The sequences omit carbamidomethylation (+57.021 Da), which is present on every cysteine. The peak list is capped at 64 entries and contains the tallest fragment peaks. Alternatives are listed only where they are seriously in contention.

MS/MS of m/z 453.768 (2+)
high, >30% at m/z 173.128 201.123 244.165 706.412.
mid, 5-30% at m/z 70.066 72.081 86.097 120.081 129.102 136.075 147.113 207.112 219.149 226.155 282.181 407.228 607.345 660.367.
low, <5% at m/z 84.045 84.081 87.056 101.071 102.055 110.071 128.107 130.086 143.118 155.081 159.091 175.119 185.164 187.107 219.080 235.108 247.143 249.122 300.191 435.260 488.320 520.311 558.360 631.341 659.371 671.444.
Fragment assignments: y1+ = 147.11, y2+ = 244.17, y3+ = 407.23, y4+ = 520.31, y5+ = 607.35, y6+ = 706.41, b2+ = 201.12, b3+ = 300.19, y1-H2O+ = 129.10, y1-NH3+ = 130.09, y2-H2O+ = 226.16, b3-H2O+ = 282.18, a2+ = 173.13, VS internal = 187.11, imm(P) = 70.07, imm(V) = 72.08, imm(K-NH3) = 84.08, imm(L/I) = 86.10, imm(Y) = 136.08
Possible sequences:
  SIVSLYPK (secure)
Chemical formula: C43H71N9O12 | Cleavages seen: 6 of 7 | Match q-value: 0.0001 | Source protein: GH26 domain-containing protein (NEZAVI_LOCUS689, A0A9P0GZI8) | Protein positions: 316-323 | Organism: Nezara viridula | Measured neutral mass: 905.521 Da | Order not shown by the fragments: S1-I2

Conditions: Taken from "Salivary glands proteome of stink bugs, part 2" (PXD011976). The sample material stems from Nezara viridula. Experimental condition: material: salivary glands; sex and stage: mature female; extract: soluble protein extract, trypsin digest. The enzyme used for digestion was trypsin. Acquisition was done on Q Exactive Plus.